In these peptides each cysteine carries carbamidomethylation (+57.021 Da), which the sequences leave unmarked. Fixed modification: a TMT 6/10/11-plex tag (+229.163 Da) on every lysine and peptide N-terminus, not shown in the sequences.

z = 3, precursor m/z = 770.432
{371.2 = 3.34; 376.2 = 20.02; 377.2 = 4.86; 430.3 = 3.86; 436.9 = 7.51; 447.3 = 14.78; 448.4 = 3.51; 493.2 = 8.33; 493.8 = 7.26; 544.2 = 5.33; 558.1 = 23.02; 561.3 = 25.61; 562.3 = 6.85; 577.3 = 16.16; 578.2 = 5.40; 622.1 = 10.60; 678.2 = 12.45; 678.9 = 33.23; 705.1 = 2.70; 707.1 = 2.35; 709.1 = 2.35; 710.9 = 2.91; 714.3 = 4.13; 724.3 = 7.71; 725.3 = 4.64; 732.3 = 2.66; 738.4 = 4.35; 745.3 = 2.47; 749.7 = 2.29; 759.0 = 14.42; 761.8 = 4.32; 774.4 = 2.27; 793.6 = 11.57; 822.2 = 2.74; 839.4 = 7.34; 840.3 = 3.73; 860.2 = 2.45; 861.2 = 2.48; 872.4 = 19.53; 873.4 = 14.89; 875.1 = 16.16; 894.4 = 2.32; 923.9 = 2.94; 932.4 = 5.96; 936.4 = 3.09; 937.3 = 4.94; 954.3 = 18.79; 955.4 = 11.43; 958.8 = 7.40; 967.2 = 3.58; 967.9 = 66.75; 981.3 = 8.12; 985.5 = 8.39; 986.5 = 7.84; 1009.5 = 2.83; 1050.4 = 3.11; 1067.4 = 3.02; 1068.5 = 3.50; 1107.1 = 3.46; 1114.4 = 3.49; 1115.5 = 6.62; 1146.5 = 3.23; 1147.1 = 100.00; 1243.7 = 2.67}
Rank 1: SLFPVVLEQLDDYNAK (prob. 99%)
PTMs: only the fixed ones
Monoisotopic mass: 2308.2720 Da
Explained intensity: 52%
Backbone bonds with an ion: 11 of 15
Protein: Laminin subunit alpha-4 (Lama4, P97927)
Protein positions: 462-477
Ions assigned:
376.2: y1
377.2: y1 M+1
447.3: y2
448.4: y2 M+1
544.2: y3-NH3
558.1: b8++
561.3: y3
562.3: y3 M+1
577.3: b3
578.2: b3 M+1
622.1: b9++
678.2: b10++
724.3: y4
725.3: y4 M+1
793.6: b12++
839.4: y5
840.3: y5 M+1
872.4: b6
875.1: b13++
936.4: y6-H2O
954.3: y6
955.4: y6 M+1
967.9: b15++
985.5: b7
1050.4: y7-NH3
1067.4: y7

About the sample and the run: The specimen is from Mus musculus. Liver proteomes from male and female mice of 58 Collaborative Cross inbred strains were profiled to study genetic and sex regulation of protein abundance and map protein QTLs. Samples were multiplexed in twelve TMT11plex sets with a pooled reference channel, each fractionated before LC-MS/MS. The sample was digested using trypsin. Which instrument and fragmentation? Orbitrap Fusion Lumos and CID. The fragment scans are low resolution (about ±0.5 m/z).